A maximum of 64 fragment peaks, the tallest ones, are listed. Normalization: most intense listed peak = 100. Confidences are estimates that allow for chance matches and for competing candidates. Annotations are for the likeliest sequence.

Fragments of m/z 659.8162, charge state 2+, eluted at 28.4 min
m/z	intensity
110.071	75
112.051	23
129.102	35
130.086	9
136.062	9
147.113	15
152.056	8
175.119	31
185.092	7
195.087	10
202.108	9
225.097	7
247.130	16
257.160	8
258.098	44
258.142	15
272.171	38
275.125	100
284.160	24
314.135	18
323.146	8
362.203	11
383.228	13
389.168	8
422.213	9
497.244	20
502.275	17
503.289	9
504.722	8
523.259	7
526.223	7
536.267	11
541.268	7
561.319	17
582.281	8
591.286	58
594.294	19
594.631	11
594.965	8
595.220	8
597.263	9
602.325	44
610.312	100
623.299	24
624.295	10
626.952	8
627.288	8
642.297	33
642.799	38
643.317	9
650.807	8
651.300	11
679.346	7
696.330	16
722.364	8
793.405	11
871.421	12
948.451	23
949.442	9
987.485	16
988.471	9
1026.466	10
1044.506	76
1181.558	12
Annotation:
- y1 +K, 147.113
- y3 +SQ, 362.203
- y5 +SS, 536.267
- y6 +S, 623.299
- y7 +V, 722.364
- y8 +A, 793.405
- y10 +GH, 987.485
- y11 +G, 1044.506
- y12 +H, 1181.558
- y12(2+), 591.286
- b2 +HH, 275.125
- b4 +GG, 389.168
- b5 +H, 526.223
- b6 +A, 597.263
- b7 +V, 696.330
- y1-18, 129.102
- y1-17, 130.086
- y2-18, 257.160
- y2-17, 258.142
- y12-18(2+), 582.281
- b3-18, 314.135
- a2, 247.130
- precursor-18(2+), 650.807
- precursor-17(2+), 651.300
- internal-HG, 195.087
- internal-GGHA, 323.146
- H immonium, 110.071
Top candidate: HHGGHAVSSSSQK
Assignment confidence: 0.99
Molecular formula: C53H83N21O19 | Calculated monoisotopic mass: 1317.6174 Da | Error: +0.3 ppm | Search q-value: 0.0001 | Precursor neutral mass: 1317.618 Da | Residues whose order the peaks leave open: S11-Q12

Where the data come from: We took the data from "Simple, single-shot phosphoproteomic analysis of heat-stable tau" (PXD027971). Species listed for the study: Macaca mulatta and Rattus norvegicus. Recorded for this sample: material: dorsolateral prefrontal cortex; time: 7 years of age; age group: young; extract: heat-stable fraction, TiO2 phosphopeptide enrichment. The sample was digested using trypsin. MS used: Q Exactive.